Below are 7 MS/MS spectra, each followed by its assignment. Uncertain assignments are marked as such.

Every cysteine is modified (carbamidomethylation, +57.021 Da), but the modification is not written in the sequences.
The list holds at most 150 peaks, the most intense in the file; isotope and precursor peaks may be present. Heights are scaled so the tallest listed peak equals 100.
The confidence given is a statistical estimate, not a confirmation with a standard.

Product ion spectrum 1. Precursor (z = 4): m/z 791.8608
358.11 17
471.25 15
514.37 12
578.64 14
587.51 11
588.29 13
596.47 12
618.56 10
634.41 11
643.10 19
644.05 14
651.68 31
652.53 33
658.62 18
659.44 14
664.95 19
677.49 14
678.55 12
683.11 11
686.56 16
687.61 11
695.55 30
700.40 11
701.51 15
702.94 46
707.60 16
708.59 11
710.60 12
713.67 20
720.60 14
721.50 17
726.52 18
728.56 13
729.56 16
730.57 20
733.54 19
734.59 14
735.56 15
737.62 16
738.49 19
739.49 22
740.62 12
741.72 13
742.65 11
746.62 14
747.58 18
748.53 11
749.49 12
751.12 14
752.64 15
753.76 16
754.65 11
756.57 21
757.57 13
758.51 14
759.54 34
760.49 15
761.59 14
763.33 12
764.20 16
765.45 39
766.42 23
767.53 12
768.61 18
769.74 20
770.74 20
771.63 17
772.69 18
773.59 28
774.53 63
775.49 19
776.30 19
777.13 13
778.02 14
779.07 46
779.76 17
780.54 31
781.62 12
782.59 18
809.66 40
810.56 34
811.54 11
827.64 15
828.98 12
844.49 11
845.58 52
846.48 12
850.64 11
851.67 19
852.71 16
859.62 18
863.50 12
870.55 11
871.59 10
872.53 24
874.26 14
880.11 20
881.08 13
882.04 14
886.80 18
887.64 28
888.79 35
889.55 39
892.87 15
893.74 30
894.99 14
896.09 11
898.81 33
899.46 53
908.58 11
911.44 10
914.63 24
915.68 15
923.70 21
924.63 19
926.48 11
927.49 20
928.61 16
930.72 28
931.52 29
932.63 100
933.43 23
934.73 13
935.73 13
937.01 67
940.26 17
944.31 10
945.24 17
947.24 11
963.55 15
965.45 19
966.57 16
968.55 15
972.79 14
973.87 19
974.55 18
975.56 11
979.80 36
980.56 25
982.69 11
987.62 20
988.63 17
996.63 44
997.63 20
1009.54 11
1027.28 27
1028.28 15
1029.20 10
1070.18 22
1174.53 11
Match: unidentified

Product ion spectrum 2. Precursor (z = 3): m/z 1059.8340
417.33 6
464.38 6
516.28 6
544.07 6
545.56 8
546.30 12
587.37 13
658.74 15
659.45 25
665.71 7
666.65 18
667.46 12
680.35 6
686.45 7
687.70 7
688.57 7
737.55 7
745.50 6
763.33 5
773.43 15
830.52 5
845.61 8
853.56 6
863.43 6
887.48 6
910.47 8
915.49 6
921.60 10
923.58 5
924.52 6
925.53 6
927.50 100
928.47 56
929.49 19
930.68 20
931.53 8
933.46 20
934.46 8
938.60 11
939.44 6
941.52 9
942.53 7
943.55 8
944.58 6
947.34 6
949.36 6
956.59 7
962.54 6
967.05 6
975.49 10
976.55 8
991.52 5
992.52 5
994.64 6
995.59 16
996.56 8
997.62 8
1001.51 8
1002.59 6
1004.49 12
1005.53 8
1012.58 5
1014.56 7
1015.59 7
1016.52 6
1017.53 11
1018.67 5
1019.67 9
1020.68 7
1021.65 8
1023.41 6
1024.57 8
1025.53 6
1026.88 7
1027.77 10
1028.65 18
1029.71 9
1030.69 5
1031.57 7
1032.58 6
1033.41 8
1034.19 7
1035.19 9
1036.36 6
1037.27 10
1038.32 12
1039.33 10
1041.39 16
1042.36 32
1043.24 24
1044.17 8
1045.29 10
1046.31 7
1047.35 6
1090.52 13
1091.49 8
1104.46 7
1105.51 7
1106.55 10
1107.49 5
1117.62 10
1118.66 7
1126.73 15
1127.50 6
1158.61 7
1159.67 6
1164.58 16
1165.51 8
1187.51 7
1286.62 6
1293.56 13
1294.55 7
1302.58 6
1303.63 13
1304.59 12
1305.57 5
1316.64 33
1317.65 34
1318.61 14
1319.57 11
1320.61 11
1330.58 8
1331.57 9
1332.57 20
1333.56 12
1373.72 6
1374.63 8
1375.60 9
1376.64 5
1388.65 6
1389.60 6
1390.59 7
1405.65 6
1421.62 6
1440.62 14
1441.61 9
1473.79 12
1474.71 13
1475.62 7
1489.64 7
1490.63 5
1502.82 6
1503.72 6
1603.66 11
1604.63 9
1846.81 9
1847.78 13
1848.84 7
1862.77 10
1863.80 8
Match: not identified

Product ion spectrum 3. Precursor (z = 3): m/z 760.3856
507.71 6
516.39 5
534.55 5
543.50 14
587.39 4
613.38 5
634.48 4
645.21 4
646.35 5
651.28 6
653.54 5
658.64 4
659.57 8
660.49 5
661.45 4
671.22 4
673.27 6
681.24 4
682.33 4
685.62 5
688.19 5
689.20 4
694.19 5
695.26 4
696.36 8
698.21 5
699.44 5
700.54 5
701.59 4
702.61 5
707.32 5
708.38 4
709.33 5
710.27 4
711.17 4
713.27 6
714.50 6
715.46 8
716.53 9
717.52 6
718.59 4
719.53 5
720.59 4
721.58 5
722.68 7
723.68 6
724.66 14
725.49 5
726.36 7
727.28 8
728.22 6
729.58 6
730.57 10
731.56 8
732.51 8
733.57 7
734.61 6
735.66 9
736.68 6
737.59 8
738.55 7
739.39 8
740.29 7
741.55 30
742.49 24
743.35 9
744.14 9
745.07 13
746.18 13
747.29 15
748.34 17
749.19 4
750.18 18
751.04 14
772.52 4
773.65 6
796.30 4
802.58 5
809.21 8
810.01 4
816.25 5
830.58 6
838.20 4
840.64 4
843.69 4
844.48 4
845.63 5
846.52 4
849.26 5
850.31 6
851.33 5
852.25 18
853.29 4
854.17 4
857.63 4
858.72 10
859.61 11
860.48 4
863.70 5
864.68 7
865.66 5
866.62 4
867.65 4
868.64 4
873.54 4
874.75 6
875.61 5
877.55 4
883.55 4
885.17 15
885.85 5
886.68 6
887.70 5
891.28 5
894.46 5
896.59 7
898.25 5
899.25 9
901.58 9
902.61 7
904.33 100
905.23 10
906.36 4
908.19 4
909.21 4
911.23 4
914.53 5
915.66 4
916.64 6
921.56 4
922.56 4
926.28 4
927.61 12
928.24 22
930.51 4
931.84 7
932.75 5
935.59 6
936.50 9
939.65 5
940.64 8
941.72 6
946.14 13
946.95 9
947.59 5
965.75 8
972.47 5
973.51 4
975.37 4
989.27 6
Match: no reliable match

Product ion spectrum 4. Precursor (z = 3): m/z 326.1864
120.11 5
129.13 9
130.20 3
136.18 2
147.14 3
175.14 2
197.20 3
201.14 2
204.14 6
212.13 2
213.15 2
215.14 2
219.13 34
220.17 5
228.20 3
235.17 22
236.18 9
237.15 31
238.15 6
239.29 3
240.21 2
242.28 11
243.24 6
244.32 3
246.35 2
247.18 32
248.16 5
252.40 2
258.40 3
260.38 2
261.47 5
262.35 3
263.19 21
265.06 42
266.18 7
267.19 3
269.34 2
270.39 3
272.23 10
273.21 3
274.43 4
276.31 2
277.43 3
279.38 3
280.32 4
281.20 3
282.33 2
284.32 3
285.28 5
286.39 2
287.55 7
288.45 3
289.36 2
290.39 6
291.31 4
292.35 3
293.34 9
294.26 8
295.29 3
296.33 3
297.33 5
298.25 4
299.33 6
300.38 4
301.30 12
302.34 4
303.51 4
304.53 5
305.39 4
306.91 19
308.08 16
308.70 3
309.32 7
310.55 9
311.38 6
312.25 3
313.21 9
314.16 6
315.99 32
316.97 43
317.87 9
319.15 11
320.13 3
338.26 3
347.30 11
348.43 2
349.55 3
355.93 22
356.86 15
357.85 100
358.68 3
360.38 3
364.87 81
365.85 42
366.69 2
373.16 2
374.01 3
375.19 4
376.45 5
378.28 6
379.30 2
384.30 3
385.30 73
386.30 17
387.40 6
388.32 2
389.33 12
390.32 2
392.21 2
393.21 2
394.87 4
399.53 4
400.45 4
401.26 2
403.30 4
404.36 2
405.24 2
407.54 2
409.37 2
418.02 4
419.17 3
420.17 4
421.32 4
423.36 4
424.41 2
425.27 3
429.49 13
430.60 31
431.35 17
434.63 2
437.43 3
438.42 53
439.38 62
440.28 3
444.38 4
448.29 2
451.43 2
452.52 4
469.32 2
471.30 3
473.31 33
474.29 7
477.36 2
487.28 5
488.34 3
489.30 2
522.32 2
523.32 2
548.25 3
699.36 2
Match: unassigned

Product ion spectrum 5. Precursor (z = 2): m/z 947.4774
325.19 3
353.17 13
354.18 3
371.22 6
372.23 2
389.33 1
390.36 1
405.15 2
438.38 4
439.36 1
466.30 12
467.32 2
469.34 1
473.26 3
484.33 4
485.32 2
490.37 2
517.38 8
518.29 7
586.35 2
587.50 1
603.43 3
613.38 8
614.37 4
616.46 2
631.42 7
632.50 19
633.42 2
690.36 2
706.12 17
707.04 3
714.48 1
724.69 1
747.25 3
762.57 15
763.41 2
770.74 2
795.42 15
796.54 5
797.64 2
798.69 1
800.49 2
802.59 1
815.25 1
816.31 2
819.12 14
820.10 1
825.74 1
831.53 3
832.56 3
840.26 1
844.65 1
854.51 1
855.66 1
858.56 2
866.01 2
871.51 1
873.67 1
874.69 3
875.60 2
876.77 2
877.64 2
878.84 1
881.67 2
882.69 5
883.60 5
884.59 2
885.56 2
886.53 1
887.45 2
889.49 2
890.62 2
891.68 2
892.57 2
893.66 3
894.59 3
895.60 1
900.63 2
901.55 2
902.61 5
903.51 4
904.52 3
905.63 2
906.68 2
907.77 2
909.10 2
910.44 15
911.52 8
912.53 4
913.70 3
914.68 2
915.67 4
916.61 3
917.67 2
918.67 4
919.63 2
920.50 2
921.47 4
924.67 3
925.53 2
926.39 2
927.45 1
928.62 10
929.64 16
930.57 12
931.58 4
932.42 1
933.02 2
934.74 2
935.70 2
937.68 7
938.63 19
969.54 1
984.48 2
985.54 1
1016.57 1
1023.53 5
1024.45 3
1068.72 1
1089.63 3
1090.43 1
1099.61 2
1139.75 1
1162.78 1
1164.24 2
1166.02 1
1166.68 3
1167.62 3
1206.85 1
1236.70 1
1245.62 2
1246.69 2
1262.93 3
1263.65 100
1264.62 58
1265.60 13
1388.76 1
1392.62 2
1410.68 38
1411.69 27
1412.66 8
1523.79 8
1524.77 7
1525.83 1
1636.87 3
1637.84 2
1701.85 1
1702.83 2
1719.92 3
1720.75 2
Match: unassigned

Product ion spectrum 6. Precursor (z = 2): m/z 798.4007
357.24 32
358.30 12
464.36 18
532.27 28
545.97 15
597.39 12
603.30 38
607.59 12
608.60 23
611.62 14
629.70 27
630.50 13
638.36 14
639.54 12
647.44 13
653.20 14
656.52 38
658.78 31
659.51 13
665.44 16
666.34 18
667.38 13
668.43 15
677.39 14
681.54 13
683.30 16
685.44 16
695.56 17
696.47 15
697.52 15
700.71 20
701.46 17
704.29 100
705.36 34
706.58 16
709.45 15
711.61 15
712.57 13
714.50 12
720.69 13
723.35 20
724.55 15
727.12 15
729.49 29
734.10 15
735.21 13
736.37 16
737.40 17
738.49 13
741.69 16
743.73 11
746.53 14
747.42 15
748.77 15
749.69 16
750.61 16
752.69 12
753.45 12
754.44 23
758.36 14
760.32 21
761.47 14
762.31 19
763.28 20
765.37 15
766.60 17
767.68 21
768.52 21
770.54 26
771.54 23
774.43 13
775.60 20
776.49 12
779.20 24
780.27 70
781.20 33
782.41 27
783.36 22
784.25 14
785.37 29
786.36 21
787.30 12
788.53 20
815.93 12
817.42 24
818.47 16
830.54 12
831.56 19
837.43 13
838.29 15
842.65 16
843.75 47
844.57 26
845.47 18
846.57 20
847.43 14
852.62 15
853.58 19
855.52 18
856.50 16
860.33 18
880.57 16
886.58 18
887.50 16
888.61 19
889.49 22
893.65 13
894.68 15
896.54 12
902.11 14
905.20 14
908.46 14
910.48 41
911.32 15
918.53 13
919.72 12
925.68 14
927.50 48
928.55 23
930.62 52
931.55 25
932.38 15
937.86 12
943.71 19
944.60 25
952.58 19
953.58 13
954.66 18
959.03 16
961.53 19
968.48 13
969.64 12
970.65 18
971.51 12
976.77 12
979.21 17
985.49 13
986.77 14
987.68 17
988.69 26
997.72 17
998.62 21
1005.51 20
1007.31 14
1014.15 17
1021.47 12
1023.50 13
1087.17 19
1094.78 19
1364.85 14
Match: unassigned

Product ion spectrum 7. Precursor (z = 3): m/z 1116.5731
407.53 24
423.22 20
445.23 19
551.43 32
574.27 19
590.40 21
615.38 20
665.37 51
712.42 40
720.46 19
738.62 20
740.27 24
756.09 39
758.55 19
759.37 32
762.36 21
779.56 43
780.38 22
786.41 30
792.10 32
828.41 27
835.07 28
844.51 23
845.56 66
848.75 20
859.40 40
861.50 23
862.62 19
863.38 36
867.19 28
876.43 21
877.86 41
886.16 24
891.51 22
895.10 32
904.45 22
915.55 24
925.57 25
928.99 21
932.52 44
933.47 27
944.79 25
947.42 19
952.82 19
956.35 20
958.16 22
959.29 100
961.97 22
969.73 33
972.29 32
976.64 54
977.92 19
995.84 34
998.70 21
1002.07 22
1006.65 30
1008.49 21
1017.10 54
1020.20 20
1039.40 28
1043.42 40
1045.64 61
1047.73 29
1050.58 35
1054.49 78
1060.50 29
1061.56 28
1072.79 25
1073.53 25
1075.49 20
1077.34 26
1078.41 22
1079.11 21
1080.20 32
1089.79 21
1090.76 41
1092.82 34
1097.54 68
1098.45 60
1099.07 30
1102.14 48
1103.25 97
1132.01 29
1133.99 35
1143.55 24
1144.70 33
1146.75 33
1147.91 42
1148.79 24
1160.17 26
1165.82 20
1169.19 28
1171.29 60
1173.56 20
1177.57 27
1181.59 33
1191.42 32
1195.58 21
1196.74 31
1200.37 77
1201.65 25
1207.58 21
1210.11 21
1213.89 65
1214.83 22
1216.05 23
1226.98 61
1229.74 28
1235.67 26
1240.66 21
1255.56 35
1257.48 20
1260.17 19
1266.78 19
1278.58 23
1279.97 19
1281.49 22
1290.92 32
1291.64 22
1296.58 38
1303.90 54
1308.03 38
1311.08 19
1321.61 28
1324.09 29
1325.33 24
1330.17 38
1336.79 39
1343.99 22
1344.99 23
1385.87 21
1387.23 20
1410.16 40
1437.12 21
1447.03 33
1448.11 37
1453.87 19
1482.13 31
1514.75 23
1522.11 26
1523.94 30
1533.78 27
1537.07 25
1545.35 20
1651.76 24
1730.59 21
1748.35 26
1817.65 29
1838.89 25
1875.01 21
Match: no confident match

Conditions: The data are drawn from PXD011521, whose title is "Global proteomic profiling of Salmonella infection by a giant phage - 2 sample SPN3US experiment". The peptides come from proteins digested with trypsin. Data were collected on LTQ Orbitrap Velos. Low-resolution MS/MS; allow 0.5 m/z on fragment masses.